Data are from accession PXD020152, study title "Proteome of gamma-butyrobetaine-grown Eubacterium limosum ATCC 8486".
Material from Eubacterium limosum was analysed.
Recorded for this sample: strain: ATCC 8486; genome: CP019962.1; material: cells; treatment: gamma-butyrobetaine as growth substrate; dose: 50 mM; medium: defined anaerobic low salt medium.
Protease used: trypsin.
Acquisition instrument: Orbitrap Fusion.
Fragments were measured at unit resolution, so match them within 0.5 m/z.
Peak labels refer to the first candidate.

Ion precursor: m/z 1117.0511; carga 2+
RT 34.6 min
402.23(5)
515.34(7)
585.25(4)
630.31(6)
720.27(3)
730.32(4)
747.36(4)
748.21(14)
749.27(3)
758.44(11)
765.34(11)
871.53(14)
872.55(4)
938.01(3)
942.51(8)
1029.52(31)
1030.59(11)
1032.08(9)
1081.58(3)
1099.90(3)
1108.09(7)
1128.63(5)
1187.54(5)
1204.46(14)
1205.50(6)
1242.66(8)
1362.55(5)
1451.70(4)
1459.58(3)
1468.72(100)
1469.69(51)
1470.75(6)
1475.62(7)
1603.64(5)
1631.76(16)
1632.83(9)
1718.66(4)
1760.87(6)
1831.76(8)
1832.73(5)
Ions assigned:
mz,ion
402.23,y4
515.34,y5
585.25,b6-17
630.31,y6
747.36,b7-18
748.21,b7-17
749.27,b7-17 M+1
758.44,y7
765.34,b7
871.53,y8
872.55,y8 M+1
938.01,y17(2+)
942.51,y9
1029.52,y10
1030.59,y10 M+1
1032.08,y19(2+)
1108.09,precursor-18(2+)
1128.63,y11
1187.54,b11-17
1204.46,b11
1205.50,b11 M+1
1242.66,y12
1362.55,b13
1451.70,y14-17
1468.72,y14
1469.69,y14 M+1
1475.62,b14
1603.64,b15
1631.76,y15
1632.83,y15 M+1
1718.66,b16
1760.87,y16
1831.76,b17
1832.73,b17 M+1
Suggested sequence: VAGMNEYPENVSALQDLGIGR (prob. 99%)
Mods: none | Calculated monoisotopic mass: 2232.0845 Da | Precursor error: +1.4 ppm | Intensity explained: 95% | Bond coverage: 14 of 20 | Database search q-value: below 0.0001 | Order not fixed by the main ion series: V1-A2, G3-M4, P8-E9, G18-R21